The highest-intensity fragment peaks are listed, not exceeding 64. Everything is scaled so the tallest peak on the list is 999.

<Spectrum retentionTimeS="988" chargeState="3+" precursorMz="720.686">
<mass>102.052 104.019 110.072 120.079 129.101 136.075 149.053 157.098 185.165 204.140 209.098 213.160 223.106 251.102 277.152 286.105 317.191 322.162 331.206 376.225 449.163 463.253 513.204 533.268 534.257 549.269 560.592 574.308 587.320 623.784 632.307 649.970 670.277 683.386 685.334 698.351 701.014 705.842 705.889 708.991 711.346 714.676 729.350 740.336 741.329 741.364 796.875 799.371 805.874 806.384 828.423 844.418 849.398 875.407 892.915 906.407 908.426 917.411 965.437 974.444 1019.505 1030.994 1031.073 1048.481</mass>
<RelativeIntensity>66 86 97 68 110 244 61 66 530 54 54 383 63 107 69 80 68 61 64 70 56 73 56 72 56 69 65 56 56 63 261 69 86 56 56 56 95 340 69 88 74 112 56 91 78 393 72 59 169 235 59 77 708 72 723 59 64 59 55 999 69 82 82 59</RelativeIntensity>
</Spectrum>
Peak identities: [(317.19, "y3"), (533.27, "y5"), (632.31, "y11^2+"), (705.84, "y12^2+"), (741.36, "y13^2+"), (805.87, "y14^2+"), (849.40, "y15^2+"), (892.92, "y16^2+"), (974.44, "y17^2+"), (649.97, "y17^3+"), (1030.99, "y18^2+"), (213.16, "b2"), (376.23, "b3"), (463.25, "b4"), (1048.48, "y9-NH3"), (796.88, "y14-H2O^2+"), (965.44, "y17-H2O^2+"), (185.17, "a2"), (714.68, "prec-H2O^3+"), (223.11, "internal YS-CO"), (251.10, "internal YS"), (120.08, "immonium F"), (136.08, "immonium Y")]
Assignment: VLYSSEAFPTNFRDSEAAR
Chance of being right: 99%
Modifications: none
Intensity explained: 66%
Bond coverage: 10 of 18
Measured neutral mass: 2159.036 Da

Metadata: Enzymatic digestion was performed using trypsin. Fragmentation mode: HCD.